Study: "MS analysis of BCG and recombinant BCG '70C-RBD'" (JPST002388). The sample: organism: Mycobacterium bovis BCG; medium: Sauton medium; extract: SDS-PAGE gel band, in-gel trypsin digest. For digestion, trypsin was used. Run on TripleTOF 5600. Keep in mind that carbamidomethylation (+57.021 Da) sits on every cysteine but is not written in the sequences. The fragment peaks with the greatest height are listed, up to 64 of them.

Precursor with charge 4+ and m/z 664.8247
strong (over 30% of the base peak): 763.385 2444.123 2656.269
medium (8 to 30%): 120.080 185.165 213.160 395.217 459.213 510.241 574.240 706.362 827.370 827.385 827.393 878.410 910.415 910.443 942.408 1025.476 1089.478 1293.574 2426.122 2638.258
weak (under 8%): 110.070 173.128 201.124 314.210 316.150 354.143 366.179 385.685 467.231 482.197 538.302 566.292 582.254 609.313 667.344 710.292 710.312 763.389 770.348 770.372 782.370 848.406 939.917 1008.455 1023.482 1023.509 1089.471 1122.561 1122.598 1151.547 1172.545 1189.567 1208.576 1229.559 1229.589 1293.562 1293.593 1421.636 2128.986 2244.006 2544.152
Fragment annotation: y21 2444.123, parent 2656.269, y7-CH4SO 763.385, a2 185.165, b2 213.160, y3-CH4SO 395.217, F immonium 120.080, y7 827.385, y8 942.408, y21-H2O 2426.122, y6-CH4SO 706.362, y8-CH4SO 878.410, y3 459.213, y9-CH4SO 1025.476, y4-CH4SO 510.241, y4 574.240, y9 1089.478, internal-TVD 316.150, y19 2244.006, y12 1421.636, internal-VT-CO 173.128, y18 2128.986, H immonium 110.070, y17++ 1008.455, internal-DLH 366.179, y22+++ 848.406, y6 770.372, b3 314.210, internal-VT 201.124, b10 1122.561, y5-CH4SO 609.313, y6++ 385.685, y11-CH4SO 1229.559, y16++ 939.917, y11 1293.562, internal-DLHT 467.231, y10-CH4SO 1172.545, internal-HTD 354.143, internal-HTDQ 482.197
ID: IVTVDLHTDQIQGFFDGPVDHM[Oxidation]R
Probability correct: 0.99
Elemental formula: C117H178N32O37S; Calculated monoisotopic mass: 2655.2751 Da; Intensity explained: 76%; Bond coverage: 16 of 22; Order not shown by the fragments: T8-Q10, G13-F14, P18-V19, H21-R23